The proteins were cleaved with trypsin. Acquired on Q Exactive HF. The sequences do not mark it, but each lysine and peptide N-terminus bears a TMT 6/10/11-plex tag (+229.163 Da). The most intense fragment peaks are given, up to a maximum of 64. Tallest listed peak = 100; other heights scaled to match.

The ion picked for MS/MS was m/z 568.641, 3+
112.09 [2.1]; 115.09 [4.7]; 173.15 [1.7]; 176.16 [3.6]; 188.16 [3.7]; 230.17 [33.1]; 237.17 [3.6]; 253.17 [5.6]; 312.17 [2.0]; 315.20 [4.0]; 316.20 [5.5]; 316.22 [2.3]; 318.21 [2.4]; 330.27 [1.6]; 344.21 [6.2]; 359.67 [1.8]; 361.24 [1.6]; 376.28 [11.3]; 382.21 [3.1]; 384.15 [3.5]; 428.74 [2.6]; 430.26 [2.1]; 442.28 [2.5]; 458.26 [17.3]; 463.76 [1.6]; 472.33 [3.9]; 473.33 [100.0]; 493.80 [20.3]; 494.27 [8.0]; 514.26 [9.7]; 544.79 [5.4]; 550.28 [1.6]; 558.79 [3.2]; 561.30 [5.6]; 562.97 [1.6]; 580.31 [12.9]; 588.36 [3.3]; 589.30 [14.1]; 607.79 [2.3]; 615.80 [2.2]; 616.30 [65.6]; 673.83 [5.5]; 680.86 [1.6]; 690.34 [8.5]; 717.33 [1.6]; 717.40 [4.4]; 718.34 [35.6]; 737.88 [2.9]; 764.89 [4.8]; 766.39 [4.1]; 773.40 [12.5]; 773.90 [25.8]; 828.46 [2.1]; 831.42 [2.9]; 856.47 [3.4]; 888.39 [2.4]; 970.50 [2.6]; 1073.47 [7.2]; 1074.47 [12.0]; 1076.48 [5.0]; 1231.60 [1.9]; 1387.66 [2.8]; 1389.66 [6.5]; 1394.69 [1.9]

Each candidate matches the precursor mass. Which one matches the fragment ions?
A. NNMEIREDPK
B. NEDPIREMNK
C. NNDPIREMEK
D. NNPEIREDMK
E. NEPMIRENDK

A fits best. Matches among the b and y ions: 16 for A, 4 for B, 5 for C, 4 for D and 5 for E.

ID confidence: confident, 99%
Fragment annotation: [(473.33, "y2"), (616.30, "b8++"), (718.34, "b4"), (230.17, "tag ion"), (493.80, "y6++"), (458.26, "b2"), (589.30, "b3"), (376.28, "y1"), (514.26, "internal IRED"), (690.34, "a4"), (494.27, "b6++"), (344.21, "b1"), (561.30, "a3"), (717.40, "y4"), (237.17, "y2++"), (856.47, "y5-NH3"), (588.36, "y3"), (558.79, "b7++"), (831.42, "b5"), (970.50, "b6-NH3"), (428.74, "y5-NH3++"), (607.79, "b8-NH3++"), (316.22, "a1"), (112.09, "immonium R-NH3"), (430.26, "a2"), (1231.60, "b8"), (562.97, "precursor-NH3+++"), (550.28, "b7-NH3++"), (680.86, "y9++")]